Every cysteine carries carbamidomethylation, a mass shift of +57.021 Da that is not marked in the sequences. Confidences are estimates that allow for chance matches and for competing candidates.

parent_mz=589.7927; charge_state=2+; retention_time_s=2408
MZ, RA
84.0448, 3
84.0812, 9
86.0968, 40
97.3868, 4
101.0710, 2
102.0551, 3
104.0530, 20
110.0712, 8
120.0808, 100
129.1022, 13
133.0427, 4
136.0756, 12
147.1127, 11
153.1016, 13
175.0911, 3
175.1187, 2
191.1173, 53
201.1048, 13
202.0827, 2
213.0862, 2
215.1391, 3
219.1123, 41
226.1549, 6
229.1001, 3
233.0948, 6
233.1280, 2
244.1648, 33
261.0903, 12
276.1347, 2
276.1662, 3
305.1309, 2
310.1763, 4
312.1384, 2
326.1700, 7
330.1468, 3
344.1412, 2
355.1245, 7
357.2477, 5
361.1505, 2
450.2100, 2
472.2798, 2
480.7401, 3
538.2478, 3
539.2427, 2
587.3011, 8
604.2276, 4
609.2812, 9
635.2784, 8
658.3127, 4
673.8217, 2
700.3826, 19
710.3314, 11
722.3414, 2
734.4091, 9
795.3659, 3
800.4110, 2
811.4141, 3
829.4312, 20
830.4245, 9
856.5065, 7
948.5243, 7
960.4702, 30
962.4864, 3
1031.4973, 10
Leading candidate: FAMELDDLPK [0.99]
Modifications: none; Molecular formula: C53H83N11O17S; Backbone bonds with an ion: 9 of 9
Fragment assignments:
147.1127  y1
244.1648  y2
357.2477  y3
472.2798  y4
587.3011  y5
700.3826  y6
829.4312  y7
960.4702  y8
480.7401  y8²⁺
1031.4973  y9
219.1123  b2
129.1022  y1-H2O
226.1549  y2-H2O
811.4141  y7-H2O
201.1048  b2-H2O
191.1173  a2
233.0948  ME-CO internal
261.0903  ME internal
326.1700  DLP internal
84.0448  immonium E-H2O
84.0812  immonium K-NH3
86.0968  immonium L/I
102.0551  immonium E
104.0530  immonium M
120.0808  immonium F

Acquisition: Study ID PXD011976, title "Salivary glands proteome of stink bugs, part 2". The biological source of the sample is Nezara viridula. Salivary glands from four mature females dissected, crushed and sonicated in extraction buffer; reduced, alkylated, cleaned up with a 2D Clean-Up Kit, digested in solution with trypsin; LC-MS/MS on Q Exactive Plus, positive ion mode. Sample conditions: material: salivary glands; sex and stage: mature female; extract: soluble protein extract, trypsin digest. Digestion protease: trypsin. Run on Q Exactive Plus.